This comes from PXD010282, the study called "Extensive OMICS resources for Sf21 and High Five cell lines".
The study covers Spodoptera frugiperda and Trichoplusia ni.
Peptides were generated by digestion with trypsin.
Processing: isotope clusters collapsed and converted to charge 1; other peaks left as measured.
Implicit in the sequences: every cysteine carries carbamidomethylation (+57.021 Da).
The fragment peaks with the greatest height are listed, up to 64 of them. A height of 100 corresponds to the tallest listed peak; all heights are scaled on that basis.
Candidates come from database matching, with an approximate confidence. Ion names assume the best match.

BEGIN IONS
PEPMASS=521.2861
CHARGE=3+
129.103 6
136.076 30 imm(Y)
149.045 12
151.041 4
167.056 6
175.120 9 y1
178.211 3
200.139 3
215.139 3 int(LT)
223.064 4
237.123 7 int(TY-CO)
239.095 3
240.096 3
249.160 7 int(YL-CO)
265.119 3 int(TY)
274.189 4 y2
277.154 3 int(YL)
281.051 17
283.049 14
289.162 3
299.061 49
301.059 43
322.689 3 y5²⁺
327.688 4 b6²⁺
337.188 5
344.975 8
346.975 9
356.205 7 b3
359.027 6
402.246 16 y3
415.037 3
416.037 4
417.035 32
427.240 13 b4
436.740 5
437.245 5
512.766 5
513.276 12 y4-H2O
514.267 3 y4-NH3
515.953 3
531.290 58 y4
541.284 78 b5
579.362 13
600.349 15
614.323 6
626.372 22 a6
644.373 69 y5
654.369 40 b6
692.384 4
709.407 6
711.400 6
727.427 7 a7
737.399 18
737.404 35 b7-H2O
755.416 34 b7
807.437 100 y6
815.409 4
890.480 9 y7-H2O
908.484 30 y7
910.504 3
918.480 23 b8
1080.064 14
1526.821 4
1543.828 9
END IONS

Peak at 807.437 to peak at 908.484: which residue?
A difference of 101.047 is observed; it matches threonine (T), residue mass 101.048.

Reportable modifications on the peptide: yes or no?
Nope.

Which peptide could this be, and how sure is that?
RQAANLTYLEQVR (very high)

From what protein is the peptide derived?
Nucleolar GTP-binding protein 1 (LOC118279740, A0A9R0E2Y3, Spodoptera frugiperda), residues 143 to 155 (shared; other genes: 2).